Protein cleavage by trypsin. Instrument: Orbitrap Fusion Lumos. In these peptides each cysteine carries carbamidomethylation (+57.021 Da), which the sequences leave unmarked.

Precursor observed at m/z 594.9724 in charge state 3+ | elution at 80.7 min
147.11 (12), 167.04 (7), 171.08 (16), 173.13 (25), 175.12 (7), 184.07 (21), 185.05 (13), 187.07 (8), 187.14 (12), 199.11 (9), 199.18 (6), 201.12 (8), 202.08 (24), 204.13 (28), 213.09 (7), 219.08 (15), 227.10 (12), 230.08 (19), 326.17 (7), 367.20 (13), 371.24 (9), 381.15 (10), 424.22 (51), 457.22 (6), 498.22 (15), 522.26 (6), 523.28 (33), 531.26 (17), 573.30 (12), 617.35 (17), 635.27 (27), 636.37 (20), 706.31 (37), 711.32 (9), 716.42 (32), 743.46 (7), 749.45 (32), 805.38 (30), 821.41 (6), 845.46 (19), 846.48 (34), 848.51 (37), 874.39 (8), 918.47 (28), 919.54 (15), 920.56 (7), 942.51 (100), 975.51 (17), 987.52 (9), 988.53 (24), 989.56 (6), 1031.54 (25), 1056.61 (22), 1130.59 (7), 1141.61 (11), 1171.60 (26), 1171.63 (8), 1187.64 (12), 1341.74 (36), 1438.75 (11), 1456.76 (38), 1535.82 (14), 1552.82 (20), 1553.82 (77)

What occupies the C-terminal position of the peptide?
Lysine, symbol K.

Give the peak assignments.
y(1) = 147.11, a(2) = 202.08, y(2) = 204.13, b(2) = 230.08, y(3) = 367.20, y(4) = 424.22, internal PDGLD = 498.22, y(5) = 523.28, internal PDGLDH = 635.27, y(6) = 636.37, y(7) = 749.45, y(8) = 848.51, y(9) = 919.54, y(10) = 1056.61, y(11) = 1171.63, y(13) = 1341.74, y(14)-H2O = 1438.75, y(14) = 1456.76, y(15)-H2O = 1535.82, y(15) = 1553.82

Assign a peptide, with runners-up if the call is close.
NDPDGLDHAVLLVGYGK
Est. probability: 0.99